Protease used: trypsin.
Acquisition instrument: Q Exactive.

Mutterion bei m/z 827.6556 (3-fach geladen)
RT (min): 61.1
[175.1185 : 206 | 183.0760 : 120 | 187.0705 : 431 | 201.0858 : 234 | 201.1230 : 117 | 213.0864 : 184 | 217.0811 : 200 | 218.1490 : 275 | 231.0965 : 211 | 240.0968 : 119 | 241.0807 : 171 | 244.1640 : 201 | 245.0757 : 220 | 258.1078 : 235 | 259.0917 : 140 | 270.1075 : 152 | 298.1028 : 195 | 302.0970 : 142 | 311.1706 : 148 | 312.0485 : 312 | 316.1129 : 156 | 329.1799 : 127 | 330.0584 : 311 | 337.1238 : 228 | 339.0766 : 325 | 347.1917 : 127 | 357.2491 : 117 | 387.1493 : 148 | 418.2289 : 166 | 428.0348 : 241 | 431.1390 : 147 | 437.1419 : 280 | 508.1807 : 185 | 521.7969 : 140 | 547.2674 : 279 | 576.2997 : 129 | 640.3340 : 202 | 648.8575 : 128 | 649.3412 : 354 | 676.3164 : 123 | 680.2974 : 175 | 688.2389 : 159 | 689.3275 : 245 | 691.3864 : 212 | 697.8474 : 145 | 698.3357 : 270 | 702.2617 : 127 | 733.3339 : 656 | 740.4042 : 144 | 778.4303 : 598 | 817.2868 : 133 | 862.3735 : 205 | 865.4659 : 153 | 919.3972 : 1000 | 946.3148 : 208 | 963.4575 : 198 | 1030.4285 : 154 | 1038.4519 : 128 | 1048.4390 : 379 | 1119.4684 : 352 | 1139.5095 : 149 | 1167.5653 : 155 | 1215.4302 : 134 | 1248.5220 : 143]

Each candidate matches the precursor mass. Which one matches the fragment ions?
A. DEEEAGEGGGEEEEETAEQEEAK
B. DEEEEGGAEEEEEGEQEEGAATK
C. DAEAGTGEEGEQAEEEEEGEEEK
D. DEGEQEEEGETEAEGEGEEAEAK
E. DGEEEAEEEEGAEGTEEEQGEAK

D (DEGEQEEEGETEAEGEGEEAEAK). How many b and y ions match? 5 for A, 4 for B, 3 for C, 17 for D and 5 for E.

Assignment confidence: firm, 99%
Fragment assignments: y2-NH3 201.1230; a2 217.0811; y2 218.1490; internal AEG-H2O 240.0968; b2 245.0757; internal AEG 258.1078; internal EGE-H2O 298.1028; b3 302.0970; internal EGE 316.1129; y3-H2O 329.1799; y3 347.1917; internal EQE 387.1493; y4 418.2289; b4 431.1390; y5 547.2674; y6 676.3164; b6 688.2389; y7 733.3339; b7 817.2868; y8 862.3735; y9 919.3972; b8 946.3148; y10-H2O 1030.4285; y10 1048.4390; y11 1119.4684; b11-H2O 1215.4302; y12 1248.5220